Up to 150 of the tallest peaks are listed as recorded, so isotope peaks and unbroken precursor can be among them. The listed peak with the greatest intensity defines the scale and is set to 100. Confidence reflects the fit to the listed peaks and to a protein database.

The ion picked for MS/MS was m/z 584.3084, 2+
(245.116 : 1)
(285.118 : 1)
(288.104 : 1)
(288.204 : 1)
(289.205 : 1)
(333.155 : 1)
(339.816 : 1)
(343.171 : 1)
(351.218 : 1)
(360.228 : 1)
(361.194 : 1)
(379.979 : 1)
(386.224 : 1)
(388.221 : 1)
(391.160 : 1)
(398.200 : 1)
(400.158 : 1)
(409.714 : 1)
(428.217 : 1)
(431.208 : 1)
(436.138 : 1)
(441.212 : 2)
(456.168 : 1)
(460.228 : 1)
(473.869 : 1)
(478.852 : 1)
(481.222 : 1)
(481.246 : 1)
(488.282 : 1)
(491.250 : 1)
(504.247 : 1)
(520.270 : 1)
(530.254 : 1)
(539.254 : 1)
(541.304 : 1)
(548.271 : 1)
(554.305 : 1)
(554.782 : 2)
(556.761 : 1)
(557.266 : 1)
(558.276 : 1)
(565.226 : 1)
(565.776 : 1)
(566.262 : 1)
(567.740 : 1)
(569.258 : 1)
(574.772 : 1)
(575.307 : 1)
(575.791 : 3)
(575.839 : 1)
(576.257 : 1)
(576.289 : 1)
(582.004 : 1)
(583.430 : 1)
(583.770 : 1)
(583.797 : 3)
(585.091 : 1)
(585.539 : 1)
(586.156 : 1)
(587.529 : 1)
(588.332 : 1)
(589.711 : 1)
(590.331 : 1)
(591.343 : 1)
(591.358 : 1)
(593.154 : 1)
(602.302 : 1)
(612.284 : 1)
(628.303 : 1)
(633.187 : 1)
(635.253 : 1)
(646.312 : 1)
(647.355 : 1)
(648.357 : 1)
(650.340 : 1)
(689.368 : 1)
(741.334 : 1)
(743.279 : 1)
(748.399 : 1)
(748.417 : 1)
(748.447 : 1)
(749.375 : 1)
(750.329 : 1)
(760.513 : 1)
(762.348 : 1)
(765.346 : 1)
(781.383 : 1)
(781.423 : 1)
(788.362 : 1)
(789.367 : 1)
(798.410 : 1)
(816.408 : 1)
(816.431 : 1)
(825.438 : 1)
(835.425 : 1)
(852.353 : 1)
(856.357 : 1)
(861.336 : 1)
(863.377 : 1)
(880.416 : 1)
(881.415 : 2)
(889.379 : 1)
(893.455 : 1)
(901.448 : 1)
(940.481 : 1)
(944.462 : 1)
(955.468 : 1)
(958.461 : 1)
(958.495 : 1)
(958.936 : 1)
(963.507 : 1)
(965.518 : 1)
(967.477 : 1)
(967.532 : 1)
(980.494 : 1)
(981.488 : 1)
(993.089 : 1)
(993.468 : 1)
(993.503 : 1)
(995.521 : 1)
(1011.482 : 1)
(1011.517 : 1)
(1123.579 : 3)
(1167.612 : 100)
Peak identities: 288.204 y2, 343.171 b3, 575.307 prec-H2O^2+, 575.791 prec-NH3^2+, 576.289 prec-NH3^2+ 13C, 628.303 b6-H2O, 646.312 b6, 825.438 y7, 863.377 b8-NH3, 880.416 b8, 940.481 y8, 993.503 b9, 1011.517 y9, 1167.612 prec
Candidate peptides: {"RADTTTYALR": "uncertain"}
Measured neutral mass: 1166.602 Da

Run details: Source organism: Caulobacter vibrioides NA1000. Recorded for this sample: strain: NA1000; medium: PYE. Digestion enzyme: trypsin. For these measurements the instrument was timsTOF Pro.